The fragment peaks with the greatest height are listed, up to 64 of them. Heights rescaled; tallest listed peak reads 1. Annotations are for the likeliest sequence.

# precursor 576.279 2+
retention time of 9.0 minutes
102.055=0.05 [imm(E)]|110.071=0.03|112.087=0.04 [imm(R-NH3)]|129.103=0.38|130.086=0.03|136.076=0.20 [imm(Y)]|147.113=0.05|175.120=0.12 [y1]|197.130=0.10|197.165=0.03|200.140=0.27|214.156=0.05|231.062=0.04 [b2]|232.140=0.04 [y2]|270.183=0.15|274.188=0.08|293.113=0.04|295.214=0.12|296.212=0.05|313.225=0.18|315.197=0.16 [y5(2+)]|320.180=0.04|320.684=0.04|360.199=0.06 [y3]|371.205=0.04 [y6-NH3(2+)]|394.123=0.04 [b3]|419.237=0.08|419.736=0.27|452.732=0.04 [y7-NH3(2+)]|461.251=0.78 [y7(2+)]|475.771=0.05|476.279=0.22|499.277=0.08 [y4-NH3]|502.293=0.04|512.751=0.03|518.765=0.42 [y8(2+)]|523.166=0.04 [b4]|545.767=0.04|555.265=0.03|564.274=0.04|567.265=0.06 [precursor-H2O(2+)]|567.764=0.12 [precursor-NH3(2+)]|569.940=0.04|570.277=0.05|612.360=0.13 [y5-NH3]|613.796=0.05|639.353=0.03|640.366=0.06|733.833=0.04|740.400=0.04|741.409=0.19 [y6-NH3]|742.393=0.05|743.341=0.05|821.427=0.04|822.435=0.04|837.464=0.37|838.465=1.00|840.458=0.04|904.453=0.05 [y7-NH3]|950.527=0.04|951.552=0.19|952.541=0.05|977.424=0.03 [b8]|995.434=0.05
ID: DDYELRQGR
Posterior probability: 99%
PTMs: none | Calculated mass: 1150.5367 Da | Share of listed intensity explained: 37% | Organism: Acididesulfobacillus acetoxydans
Probable co-eluting peptide: AKLPTHVEVR/2 at m/z 575.34, with 200.14 b2; 274.19 y2; 313.23 b3; 639.35 y5; 740.40 y6; 837.46 y7

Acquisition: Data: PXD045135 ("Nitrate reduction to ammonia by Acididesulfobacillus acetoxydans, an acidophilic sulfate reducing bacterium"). Sample: Acididesulfobacillus acetoxydans. The sample: strain: DSM 29876; material: cells; medium: anoxic basal medium with glycerol and yeast extract; time: mid-exponential phase; treatment: nitrate as electron acceptor (20 mM nitrate). Proteins were digested with trypsin. The instrument in this experiment was Orbitrap Exploris 480; ions were fragmented by HCD.